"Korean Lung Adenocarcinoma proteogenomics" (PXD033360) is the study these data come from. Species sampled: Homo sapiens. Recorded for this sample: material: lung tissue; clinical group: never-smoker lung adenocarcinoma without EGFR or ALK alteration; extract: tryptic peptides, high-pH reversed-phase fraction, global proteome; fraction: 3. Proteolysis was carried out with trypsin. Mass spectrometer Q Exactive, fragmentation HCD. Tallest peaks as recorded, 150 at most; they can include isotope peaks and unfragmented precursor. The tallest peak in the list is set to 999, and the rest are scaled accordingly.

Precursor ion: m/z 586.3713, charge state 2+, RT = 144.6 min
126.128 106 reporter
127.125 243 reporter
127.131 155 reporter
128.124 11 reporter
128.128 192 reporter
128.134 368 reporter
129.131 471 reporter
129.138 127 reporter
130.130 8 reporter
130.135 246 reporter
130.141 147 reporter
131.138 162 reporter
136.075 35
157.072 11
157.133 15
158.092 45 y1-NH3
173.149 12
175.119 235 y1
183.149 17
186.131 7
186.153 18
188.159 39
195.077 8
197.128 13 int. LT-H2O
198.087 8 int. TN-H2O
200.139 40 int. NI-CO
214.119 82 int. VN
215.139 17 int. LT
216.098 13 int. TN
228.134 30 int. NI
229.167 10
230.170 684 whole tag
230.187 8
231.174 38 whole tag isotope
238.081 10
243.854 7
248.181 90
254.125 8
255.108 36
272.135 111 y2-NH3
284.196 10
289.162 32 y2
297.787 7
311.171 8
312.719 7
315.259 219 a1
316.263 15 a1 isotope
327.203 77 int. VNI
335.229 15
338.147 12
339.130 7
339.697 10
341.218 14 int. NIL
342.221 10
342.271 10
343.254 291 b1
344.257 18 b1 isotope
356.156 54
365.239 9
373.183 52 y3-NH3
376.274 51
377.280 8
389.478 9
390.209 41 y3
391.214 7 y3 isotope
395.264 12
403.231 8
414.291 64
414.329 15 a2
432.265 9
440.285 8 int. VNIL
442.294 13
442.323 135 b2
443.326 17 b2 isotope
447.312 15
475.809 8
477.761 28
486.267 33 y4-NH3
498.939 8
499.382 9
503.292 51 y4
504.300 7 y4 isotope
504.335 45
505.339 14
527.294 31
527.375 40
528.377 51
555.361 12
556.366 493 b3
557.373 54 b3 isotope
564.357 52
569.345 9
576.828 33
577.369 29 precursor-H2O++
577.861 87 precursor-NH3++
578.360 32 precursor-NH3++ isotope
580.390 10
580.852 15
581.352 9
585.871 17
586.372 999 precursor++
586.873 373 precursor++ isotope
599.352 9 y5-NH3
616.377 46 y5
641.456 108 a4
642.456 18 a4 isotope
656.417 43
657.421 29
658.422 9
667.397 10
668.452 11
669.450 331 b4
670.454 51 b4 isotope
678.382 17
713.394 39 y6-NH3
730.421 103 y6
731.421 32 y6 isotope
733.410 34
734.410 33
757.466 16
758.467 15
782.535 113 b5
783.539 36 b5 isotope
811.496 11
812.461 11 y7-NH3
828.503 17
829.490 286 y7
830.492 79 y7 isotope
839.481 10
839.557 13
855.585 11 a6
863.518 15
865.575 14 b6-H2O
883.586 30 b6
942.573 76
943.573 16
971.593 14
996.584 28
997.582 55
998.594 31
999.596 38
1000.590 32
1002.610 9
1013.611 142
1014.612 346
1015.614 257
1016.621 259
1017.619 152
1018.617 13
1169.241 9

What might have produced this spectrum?
1) [TMT6plex]-IVNILTNR (99%)

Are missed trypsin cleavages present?
It has none.

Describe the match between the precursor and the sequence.
Theoretical m/z 586.3716; mass error -0.6 ppm.